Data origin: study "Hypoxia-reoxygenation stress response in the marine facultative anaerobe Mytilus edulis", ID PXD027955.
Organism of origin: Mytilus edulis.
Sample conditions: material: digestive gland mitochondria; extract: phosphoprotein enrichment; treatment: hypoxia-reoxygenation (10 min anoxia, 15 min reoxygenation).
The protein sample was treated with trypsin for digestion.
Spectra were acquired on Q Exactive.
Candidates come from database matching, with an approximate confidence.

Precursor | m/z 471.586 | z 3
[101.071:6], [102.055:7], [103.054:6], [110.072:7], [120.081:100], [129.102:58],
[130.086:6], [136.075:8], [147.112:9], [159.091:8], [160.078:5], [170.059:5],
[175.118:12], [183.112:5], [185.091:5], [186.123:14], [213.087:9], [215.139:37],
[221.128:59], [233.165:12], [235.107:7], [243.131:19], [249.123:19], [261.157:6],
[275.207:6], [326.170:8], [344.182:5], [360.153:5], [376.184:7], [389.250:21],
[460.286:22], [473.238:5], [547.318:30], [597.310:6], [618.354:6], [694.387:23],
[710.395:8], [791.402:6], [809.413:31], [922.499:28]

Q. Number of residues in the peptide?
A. Length: 13 residues.

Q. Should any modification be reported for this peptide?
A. No, there is none to report.

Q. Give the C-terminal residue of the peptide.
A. Lysine (K)

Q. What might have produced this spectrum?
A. LETFLDFSAGGKK
Confidence: 99%
Other contenders: nothing close

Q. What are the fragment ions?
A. {"immonium F": 120.081, "int TF-CO": 221.128, "y1-H2O": 129.102, "a2": 215.139, "y8": 809.413, "y6": 547.318, "y9": 922.499, "y7": 694.387, "y5": 460.286, "y4": 389.250, "int TF": 249.123, "b2": 243.131, "int GK": 186.123, "int FL-CO": 233.165, "y1": 147.112, "b3-H2O": 326.170, "immonium E": 102.055, "int FLD": 376.184, "int FS": 235.107, "int FL": 261.157, "y1-NH3": 130.086, "y8-H2O": 791.402, "y2": 275.207, "b3": 344.182, "b4-H2O": 473.238}